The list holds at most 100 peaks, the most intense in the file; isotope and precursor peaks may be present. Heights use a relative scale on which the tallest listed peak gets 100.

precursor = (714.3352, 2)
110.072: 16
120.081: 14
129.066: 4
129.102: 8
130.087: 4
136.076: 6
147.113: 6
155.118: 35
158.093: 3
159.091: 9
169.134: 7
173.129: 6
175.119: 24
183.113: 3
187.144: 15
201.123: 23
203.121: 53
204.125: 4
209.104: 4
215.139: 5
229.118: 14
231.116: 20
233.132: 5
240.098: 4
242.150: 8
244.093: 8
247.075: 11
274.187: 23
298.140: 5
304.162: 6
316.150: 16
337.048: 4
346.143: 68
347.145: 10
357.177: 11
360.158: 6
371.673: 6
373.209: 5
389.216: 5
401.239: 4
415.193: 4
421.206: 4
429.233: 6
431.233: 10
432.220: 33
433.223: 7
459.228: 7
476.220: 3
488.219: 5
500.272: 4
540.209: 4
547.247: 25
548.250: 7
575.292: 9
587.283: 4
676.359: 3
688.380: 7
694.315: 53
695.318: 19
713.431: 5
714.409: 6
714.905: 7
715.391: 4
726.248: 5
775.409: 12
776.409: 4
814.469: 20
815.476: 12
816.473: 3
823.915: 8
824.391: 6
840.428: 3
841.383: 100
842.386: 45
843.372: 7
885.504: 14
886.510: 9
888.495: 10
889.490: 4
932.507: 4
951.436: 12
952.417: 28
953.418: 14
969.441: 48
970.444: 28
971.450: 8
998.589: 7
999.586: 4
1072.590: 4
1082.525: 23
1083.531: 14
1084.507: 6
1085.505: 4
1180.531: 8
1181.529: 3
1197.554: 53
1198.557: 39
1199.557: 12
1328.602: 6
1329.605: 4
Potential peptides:
  VMDLQFFDQER, confident
PTMs: none; Calculated mass: 1426.6551 Da; Intensity explained: 69%; Species: Homo sapiens; Observed mass: 1426.656 Da
Assignments:
120.081: immonium F
158.093: y1-NH3
175.119: y1
201.123: DL-CO internal
203.121: a2
204.125: a2 M+1
229.118: DL internal
231.116: b2
242.150: LQ internal
244.093: DQ internal
247.075: MD internal
304.162: y2
346.143: b3
347.145: b3 M+1
357.177: DLQ internal
360.158: MDL internal
389.216: LQF internal
415.193: y3-NH3
431.233: a4
432.220: y3
433.223: y3 M+1
459.228: b4
476.220: y7-H2O(2+)
488.219: MDLQ internal
547.247: y4
548.250: y4 M+1
587.283: b5
694.315: y5
695.318: y5 M+1
841.383: y6
842.386: y6 M+1
951.436: y7-H2O
952.417: y7-NH3
953.418: y7-NH3 M+1
969.441: y7
970.444: y7 M+1
971.450: y7 M+2
1082.525: y8
1083.531: y8 M+1
1180.531: y9-NH3
1181.529: y9-NH3 M+1
1197.554: y9
1198.557: y9 M+1
1199.557: y9 M+2
1328.602: y10
1329.605: y10 M+1

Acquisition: The sample was taken from Homo sapiens. Ions fragmented via HCD.